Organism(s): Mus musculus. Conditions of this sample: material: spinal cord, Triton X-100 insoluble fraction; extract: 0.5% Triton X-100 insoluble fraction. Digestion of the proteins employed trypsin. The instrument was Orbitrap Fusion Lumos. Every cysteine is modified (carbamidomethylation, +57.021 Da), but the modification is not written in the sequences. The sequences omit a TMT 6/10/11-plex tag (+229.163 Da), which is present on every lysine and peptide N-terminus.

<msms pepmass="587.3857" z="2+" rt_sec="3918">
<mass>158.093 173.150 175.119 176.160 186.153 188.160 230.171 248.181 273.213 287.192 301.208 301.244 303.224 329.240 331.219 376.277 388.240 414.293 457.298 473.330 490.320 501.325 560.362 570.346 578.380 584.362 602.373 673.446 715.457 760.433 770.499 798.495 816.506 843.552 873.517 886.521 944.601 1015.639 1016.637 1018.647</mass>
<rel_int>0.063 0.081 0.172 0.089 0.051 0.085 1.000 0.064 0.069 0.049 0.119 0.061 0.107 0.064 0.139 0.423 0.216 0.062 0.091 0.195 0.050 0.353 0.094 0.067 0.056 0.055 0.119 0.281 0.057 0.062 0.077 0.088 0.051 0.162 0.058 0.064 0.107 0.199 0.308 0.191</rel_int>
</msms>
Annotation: y1 at 376.277; y4 at 673.446; y6 at 843.552; b1 at 331.219; b2 at 388.240; b3 at 501.325; b6 at 798.495; b4-H2O at 570.346; a1 at 303.224; a3 at 473.330; a6 at 770.499; precursor-H2O²⁺ at 578.380; intact tag at 230.171
ID: TGLSPLK (confidence 0.40); TGLSPIK (confidence 0.20); ASLTPVK (confidence 0.15)
Measured neutral mass: 1172.757 Da
Another precursor seems to contribute: AISTLNGLR, 2+, precursor 587.36. Ions: y1 at 175.119; b2 at 414.293; b4 at 602.373; b5 at 715.457; y7 at 760.433; y8 at 873.517; b7 at 886.521